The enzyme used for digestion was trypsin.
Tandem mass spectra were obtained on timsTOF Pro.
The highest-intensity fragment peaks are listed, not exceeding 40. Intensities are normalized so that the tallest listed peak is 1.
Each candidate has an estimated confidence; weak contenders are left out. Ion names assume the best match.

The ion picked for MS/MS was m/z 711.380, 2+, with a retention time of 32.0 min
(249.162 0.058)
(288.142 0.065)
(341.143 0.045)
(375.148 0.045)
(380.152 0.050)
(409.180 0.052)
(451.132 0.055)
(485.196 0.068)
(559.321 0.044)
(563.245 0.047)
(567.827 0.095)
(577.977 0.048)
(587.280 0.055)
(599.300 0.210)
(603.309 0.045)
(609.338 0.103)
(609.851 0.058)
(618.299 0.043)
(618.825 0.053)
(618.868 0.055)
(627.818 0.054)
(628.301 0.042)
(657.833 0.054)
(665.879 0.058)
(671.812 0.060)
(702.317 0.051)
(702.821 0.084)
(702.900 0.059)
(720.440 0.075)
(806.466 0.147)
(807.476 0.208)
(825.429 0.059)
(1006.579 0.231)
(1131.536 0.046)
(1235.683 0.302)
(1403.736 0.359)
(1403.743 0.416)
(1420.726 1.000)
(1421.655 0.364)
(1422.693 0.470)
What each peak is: 485.196 b_5-H2O, 567.827 y_11++, 609.338 y_12-H2O++, 806.466 y_8, 1006.579 y_10, 1235.683 y_12
Proposed peptide: GETQSLTSVTLGTK
Reliability: good
Monoisotopic mass: 1420.7409 Da; Intensity explained: 17%; Cleavages seen: 4 of 13; Residues the ladder does not order: G1-E2, S5-L6, T7-K14